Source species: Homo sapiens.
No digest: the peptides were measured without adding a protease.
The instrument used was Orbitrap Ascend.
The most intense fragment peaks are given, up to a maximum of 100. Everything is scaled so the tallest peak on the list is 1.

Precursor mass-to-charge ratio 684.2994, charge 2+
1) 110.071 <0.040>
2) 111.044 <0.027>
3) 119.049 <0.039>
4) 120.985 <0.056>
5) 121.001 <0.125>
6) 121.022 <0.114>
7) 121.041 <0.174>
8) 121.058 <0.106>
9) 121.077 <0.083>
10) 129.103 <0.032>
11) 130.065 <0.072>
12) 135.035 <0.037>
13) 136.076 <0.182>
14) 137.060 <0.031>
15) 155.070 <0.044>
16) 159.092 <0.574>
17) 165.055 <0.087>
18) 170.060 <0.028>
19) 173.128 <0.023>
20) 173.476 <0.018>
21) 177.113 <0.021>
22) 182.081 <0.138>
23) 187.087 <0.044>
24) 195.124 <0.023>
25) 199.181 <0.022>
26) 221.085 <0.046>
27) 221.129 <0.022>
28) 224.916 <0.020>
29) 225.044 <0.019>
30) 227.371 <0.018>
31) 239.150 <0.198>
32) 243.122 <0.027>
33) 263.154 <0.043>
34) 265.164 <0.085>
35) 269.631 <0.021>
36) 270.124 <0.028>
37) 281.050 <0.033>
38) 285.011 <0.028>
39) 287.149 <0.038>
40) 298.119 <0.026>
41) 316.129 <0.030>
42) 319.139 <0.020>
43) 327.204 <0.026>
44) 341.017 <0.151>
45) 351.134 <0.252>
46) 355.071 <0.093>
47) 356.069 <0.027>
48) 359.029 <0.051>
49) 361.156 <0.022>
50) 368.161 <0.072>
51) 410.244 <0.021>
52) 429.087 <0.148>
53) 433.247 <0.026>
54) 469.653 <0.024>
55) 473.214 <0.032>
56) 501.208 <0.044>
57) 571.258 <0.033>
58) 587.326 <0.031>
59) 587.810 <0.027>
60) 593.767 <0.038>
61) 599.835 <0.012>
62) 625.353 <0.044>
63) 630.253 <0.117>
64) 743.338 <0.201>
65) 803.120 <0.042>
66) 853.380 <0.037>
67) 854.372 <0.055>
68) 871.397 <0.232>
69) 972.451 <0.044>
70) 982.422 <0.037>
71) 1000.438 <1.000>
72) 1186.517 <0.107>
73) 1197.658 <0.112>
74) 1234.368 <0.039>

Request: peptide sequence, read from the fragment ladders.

Charge 2+ and m/z 684.2994 put the neutral mass of the precursor at 1366.584 Da.

From the N-terminus, the b series, with one proton (1.007) as its origin:
b? 501.208: +500.201 = residues not identified by this step
b? 630.253: +129.045 = E
b? 743.338: +113.085 = L/I
b? 871.397: +128.059 = Q
b? 1000.438: +129.041 = E
b? 1186.517: +186.079 = W
Gap between the last b ion and the whole peptide (MH+, less water): 163.06 = Y

These steps get as far as <500.201>ELQEWY, leaving the gaps open. L is written for L/I.

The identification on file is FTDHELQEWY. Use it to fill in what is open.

FTDH weighs 500.202, for the gap of 500.201.
Whole peptide: calculated 1366.583 Da, measured 1366.584.

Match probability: 99%
Assignments: 110.071 is imm. H; 136.076 is imm. Y; 159.092 is imm. W; 182.081 is y1; 221.129 is a2; 298.119 is int. EW-H2O; 316.129 is int. EW; 368.161 is y2; 473.214 is a4; 501.208 is b4; 593.767 is b9^2; 630.253 is b5; 743.338 is b6; 853.380 is b7-H2O; 854.372 is b7-NH3; 871.397 is b7; 982.422 is b8-H2O; 1000.438 is b8; 1186.517 is b9